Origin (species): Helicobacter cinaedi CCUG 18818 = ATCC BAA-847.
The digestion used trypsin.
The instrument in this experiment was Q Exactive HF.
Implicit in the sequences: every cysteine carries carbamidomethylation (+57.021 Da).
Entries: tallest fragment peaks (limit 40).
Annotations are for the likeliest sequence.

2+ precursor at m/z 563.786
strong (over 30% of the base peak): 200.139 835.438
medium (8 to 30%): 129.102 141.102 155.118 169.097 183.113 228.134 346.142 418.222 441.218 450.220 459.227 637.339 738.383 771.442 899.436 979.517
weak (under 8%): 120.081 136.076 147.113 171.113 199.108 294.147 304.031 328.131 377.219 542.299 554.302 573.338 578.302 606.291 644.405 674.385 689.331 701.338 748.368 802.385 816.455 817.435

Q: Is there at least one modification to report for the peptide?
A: Yes - oxidation on M5 and oxidation on M8.

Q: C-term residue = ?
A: K = lysine.

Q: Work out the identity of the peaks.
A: 120.081 -> imm(F), 129.102 -> y1-H2O, 147.113 -> y1, 200.139 -> a2, 228.134 -> b2, 294.147 -> y2, 328.131 -> internal PTM[Oxidation]-H2O, 346.142 -> internal PTM[Oxidation], 377.219 -> y3-CH4SO, 418.222 -> y7-CH4SO^2, 441.218 -> y3, 450.220 -> y7^2, 459.227 -> internal IPTM[Oxidation], 554.302 -> y4, 637.339 -> y5-CH4SO, 701.338 -> y5, 738.383 -> y6-CH4SO, 802.385 -> y6, 835.438 -> y7-CH4SO, 899.436 -> y7

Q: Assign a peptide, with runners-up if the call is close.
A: NIPTM[Oxidation]LFM[Oxidation]K
Chance of being right: 99%